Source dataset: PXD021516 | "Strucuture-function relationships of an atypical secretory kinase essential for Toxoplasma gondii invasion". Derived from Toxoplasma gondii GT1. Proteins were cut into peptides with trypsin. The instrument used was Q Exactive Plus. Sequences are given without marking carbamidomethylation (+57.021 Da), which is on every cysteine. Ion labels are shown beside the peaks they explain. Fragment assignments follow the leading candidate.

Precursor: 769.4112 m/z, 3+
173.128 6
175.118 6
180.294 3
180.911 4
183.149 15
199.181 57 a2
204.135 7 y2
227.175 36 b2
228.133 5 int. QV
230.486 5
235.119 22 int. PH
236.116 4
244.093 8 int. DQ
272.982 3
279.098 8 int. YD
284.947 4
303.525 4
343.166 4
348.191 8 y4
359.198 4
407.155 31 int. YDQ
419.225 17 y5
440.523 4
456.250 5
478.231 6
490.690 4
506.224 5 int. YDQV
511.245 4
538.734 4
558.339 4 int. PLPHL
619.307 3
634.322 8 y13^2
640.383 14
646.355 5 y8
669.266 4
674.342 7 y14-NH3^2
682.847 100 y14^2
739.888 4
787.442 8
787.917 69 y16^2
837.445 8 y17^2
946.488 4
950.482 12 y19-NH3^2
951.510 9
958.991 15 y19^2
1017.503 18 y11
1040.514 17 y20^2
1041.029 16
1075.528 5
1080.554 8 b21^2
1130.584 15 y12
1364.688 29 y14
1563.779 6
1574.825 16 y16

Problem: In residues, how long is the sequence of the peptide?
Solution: Its length is 22 residues.

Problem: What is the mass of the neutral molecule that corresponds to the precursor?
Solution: A neutral mass of 2305.212 Da follows from (m/z − 1.00728) × 3.

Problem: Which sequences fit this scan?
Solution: LLYDQVPLPHLQNEGAVAGSGK
Match confidence: 0.99
Lower-ranked matches: none

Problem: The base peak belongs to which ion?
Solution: Assignment for m/z 682.847: y14^2, i.e. the last 14 residues (PHLQNEGAVAGSGK), charge 2+.

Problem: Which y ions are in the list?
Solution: y2, y4, y5, y8, y11, y12, y13, y14, y16, y17, y19 and y20.

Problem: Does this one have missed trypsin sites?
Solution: Zero missed sites.